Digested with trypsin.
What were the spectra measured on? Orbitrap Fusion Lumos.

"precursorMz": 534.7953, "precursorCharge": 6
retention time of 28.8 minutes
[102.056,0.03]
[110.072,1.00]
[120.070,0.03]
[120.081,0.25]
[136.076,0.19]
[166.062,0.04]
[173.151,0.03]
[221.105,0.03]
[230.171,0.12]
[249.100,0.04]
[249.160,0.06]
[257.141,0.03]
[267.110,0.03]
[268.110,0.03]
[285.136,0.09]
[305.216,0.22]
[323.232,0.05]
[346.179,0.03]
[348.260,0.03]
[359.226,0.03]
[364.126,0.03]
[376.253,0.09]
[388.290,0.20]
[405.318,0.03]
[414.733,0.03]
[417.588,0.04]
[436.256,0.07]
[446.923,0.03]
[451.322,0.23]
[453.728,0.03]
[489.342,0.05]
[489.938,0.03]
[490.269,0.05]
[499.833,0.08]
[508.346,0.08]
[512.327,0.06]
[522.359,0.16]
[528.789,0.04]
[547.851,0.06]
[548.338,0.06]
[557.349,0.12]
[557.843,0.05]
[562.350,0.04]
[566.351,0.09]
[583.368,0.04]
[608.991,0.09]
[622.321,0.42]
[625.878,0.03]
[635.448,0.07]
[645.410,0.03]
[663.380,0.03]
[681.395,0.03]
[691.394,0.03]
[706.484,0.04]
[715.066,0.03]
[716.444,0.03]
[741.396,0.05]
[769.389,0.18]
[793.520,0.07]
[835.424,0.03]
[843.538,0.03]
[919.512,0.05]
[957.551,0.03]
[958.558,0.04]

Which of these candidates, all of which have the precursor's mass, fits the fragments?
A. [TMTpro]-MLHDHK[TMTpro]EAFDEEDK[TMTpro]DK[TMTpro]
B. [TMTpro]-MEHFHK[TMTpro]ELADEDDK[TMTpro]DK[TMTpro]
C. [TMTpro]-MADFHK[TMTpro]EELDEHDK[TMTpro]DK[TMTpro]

[TMTpro]-MADFHK[TMTpro]EELDEHDK[TMTpro]DK[TMTpro], choice C. Matched b and y ions by option: 5 for A, 5 for B and 13 for C.

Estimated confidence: 0.99
Peak assignments: E immonium 102.056, H immonium 110.072, F immonium 120.081, internal-EH-H2O 249.100, internal-FH-CO 257.141, internal-EH 267.110, internal-FH 285.136, whole tag 305.216, y5+++ 417.588, b1+ 436.256, b6+++ 446.923, y1+ 451.322, b5++ 453.728, b7+++ 489.938, b7+++ M+1 490.269, y3++ 499.833, y2-H2O+ 548.338, y4++ 557.349, y2+ 566.351, b10+++ 608.991, b3+ 622.321, y5++ 625.878, y6-H2O++ 681.395, internal-K[TMTpro]EE 691.394, a4+ 741.396, b4+ 769.389